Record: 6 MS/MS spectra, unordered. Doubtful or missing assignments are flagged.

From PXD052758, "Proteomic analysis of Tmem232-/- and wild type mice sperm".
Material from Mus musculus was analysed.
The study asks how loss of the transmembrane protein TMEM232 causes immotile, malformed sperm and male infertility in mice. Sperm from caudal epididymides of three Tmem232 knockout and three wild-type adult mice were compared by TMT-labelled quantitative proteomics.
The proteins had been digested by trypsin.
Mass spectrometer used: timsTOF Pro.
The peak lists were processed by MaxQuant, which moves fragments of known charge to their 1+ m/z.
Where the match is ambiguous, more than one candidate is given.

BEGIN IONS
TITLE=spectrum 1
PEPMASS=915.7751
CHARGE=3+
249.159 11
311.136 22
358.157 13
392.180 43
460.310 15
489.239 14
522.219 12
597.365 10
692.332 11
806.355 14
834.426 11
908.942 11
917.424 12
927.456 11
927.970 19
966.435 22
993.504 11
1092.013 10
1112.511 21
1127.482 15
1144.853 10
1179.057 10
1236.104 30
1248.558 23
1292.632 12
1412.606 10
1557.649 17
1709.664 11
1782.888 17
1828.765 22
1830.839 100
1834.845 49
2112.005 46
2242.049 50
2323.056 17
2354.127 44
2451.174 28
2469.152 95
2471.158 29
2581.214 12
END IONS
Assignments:
y4	460.310
y5 +H	597.365
y15++	834.426
y16 +D	1782.888
y17++ +A	927.456
y19 +EE	2112.005
y21 +LE	2354.127
y22 +D	2469.152
b3 +YLD	392.180
y20-NH3++	1112.511
y22-H2O	2451.174
b23-H2O	2581.214
a2	249.159
int. DLE	358.157
What it could be: {"YLDLEEEADSTHAFDLGQNHSIIK": "90%"}
Matched intensity: 40%; Source protein: BAG family molecular chaperone regulator 5 (Bag5, Q8CI32); Location: 255-278

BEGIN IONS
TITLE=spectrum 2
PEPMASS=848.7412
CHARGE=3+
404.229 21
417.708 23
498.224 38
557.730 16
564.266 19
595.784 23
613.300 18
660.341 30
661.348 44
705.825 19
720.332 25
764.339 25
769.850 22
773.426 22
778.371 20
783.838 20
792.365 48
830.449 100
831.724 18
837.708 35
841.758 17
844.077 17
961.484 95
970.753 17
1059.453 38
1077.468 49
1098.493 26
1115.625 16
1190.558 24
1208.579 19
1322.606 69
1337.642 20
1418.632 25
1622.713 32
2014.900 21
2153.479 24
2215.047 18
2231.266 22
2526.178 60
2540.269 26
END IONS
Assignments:
y3 +AWK	404.229
y6 +GQA	660.341
y7 +L	773.426
y8 +G	830.449
y9 +M	961.484
b6	764.339
b10	1208.579
b11 +N	1322.606
b13++ +NF	792.365
b9-H2O	1077.468
b10-H2O	1190.558
b10-H2O++	595.784
b12-H2O	1418.632
b13-NH3++	783.838
What it could be: {"HQHVFDETTLNNFMGLGQAAWK": "90%"}
Matched intensity: 47%; Source protein: Fumarylacetoacetase (Fah, P35505); Location: 58-79

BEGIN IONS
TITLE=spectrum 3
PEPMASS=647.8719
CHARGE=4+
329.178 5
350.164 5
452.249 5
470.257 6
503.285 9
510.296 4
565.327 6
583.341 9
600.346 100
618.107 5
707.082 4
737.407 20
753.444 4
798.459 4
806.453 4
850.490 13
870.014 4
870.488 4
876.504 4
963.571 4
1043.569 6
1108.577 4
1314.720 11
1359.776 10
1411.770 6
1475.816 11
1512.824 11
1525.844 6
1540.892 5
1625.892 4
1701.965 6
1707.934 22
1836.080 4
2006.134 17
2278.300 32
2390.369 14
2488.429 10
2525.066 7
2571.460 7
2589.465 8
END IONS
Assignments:
y5	503.285
y6 +P	600.346
y7 +H	737.407
y8 +L	850.490
y9 +L	963.571
y13	1359.776
y16 +PHN	1707.934
y19 +GLK	2006.134
y20+++ +L	707.082
y23 +LSA	2390.369
b5	470.257
b6 +L	583.341
b8 +GL	753.444
b15	1512.824
b16 +I	1625.892
b5-H2O	452.249
b6-H2O	565.327
int. PADIL	510.296
What it could be: {"TPLSALGLKPHNPADILLHPTGVAR": "99%"}
Matched intensity: 62%; Source protein: Tensin-1 (Tns1, E9Q0S6); Location: 1133-1157

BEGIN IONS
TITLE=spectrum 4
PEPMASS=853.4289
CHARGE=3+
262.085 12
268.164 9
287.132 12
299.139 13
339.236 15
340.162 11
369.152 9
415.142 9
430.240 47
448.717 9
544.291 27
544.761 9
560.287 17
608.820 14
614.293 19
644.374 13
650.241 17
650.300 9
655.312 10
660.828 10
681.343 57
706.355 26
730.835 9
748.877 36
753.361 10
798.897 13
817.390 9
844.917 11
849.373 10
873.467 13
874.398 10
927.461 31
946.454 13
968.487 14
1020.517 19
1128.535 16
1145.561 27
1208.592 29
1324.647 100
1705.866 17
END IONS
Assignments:
y4	430.240
y5 +N	544.291
y6 +H	681.343
y9 +SSI	968.487
y10 +C[Carbamidomethyl]	1128.535
y11++ +V	614.293
y12 +P	1324.647
y14++ +TA	748.877
b5	706.355
b4-NH3	560.287
b7-NH3	946.454
b9-H2O	1145.561
b10-H2O++	608.820
b15-NH3++	874.398
int. APV	268.164
What it could be: {"KVWYEWAVTAPVC[Carbamidomethyl]SSIHNPTGR": "90%"}
Matched intensity: 57%; Source protein: Protein arginine N-methyltransferase 5 (Prmt5, Q8CIG8); Location: 610-631

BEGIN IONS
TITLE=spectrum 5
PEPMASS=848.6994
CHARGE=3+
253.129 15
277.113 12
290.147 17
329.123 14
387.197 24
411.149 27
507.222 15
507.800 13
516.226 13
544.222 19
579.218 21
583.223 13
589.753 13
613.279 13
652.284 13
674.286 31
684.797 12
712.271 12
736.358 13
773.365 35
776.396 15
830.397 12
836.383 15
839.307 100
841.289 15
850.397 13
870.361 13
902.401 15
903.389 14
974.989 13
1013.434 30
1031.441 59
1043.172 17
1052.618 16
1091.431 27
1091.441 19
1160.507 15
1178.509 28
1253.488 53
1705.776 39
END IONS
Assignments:
y6	674.286
y7 +V	773.365
y8 +E	902.401
y9 +E	1031.441
y9++	516.226
y10 +F	1178.509
y10++	589.753
y15	1705.776
b3 +C[Carbamidomethyl]PA	329.123
b5 +SY	579.218
b7 +ME	839.307
b11	1253.488
y9-H2O	1013.434
y9-H2O++	507.222
y10-H2O	1160.507
What it could be: {"C[Carbamidomethyl]PASYMEPPGYIFEEVDSMGHK": "90%"}
Matched intensity: 55%; Source protein: Stabilizer of axonemal microtubules 1 (Saxo1, B1AXP3); Location: 422-443

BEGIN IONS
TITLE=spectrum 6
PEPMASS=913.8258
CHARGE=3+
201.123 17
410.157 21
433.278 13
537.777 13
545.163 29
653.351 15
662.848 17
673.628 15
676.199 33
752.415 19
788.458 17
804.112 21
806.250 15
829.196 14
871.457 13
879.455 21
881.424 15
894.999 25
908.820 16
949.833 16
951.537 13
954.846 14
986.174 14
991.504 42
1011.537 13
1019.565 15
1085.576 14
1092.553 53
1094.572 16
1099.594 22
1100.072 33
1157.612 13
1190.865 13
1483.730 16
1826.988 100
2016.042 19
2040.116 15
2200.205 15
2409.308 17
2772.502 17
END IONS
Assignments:
y8	991.504
y9 +T	1092.553
y17++	1019.565
y18++ +C[Carbamidomethyl]	1099.594
b20++	1157.612
y9-H2O++	537.777
a2	201.123
What it could be: {"DLTVLC[Carbamidomethyl]HLEQLLLVTHLDLSHNR": "60%", "something else": "40%"}